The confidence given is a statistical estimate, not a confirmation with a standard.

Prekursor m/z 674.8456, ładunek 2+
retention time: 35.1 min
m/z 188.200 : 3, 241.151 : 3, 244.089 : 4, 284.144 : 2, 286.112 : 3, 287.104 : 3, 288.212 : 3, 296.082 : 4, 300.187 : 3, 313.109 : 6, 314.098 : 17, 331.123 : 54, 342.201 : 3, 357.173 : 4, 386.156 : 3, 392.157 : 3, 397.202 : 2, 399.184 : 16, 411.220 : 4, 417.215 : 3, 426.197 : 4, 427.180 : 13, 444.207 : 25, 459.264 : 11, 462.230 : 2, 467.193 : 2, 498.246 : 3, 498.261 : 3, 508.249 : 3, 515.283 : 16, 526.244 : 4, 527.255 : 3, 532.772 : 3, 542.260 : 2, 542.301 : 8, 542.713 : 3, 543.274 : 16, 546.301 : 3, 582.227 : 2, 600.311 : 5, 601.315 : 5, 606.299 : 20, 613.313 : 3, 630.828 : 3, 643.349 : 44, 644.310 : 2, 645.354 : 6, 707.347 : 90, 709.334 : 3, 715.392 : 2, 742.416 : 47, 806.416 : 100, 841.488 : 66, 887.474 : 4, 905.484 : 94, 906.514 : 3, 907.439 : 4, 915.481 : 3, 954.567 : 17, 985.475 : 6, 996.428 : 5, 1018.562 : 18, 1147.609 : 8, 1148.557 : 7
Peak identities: y4 = 459.264, y5 = 606.299, y6 = 707.347, y7 = 806.416, y8 = 905.484, y9 = 1018.562, y10 = 1147.609, b3 = 331.123, b4 = 444.207, b5 = 543.274, y5-CH4SO = 542.301, y6-CH4SO = 643.349, y7-CH4SO = 742.416, y8-CH4SO = 841.488, y8-H2O = 887.474, y9-CH4SO = 954.567, b3-H2O = 313.109, b3-NH3 = 314.098, b4-H2O = 426.197, b4-NH3 = 427.180, b5-NH3 = 526.244, a5 = 515.283, internal EIV = 342.201, internal NEI = 357.173
Candidates, best first:
- SNEIVVTM(+15.99)GNIR - 0.99
Modified residues: oxidation on M8 | Theoretical neutral mass: 1347.6816 Da | Matched intensity: 82% | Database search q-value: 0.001 | Protein: Inter-alpha-trypsin inhibitor heavy chain H3 (LOC113055484, A0A6P6L296) | Neutral mass: 1347.677 Da | Stretches of unproven order: S1-N2, G9-R12

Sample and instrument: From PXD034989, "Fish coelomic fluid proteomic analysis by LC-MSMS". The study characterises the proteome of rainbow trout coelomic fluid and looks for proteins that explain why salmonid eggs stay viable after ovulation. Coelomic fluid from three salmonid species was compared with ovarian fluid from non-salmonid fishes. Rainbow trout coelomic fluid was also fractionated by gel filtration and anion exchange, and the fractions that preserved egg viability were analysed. The peptides result from digestion with trypsin. Run on timsTOF Pro.